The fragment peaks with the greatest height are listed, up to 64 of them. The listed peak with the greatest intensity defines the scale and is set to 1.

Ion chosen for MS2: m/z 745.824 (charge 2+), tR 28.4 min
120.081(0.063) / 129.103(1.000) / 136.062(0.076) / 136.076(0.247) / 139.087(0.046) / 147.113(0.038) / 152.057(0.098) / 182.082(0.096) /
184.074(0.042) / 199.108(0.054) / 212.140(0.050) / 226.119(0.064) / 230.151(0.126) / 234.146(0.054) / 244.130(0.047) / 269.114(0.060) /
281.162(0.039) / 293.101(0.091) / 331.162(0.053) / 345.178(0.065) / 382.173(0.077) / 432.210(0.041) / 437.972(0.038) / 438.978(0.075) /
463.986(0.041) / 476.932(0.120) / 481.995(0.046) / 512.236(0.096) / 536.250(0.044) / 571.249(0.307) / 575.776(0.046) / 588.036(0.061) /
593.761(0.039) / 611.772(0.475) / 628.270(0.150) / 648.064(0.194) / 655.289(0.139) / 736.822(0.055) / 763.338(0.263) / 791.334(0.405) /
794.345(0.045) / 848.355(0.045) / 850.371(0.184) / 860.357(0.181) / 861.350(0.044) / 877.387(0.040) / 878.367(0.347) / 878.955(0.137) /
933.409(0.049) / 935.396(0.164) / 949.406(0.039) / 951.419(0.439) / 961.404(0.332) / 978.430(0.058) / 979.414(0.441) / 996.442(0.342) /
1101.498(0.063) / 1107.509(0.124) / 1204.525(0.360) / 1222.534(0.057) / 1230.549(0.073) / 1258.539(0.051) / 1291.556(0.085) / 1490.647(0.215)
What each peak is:
m/z 182.082: y1
m/z 269.114: y2
m/z 512.236: y4
m/z 571.249: b5
m/z 628.270: b6
m/z 791.334: b7
m/z 878.367: b8
m/z 979.414: b9
m/z 1107.509: b10
m/z 1222.534: b11
m/z 611.772: b11++
m/z 655.289: b12++
m/z 860.357: b8-H2O
m/z 961.404: b9-H2O
m/z 1204.525: b11-H2O
m/z 1291.556: b12-H2O
m/z 763.338: a7
m/z 850.371: a8
m/z 951.419: a9
m/z 736.822: p-H2O++
m/z 1490.647: p
m/z 212.140: internal TK-H2O
m/z 230.151: internal TK
m/z 244.130: internal KD
m/z 331.162: internal KDS
m/z 345.178: internal TKD
m/z 432.210: internal STKD
m/z 136.076: Y immonium
Proposed peptide: SPRDDGYSTKDSY [confident, 99%]
Modifications: none
Calculated mass: 1489.6321 Da
Intensity explained: 60%
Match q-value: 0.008
Stretches of unproven order: S1-D5

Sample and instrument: organism=Homo sapiens. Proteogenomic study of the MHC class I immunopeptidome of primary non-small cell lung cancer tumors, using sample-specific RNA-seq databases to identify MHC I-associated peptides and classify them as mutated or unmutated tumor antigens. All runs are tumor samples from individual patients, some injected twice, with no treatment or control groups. Sample details: material: lung tumor tissue; clinical group: non-small cell lung carcinoma; extract: MHC class I immunoprecipitation (W6/32), eluted peptides. The experiment did not involve protease digestion of the sample. Mass spectrometer: orbitrap.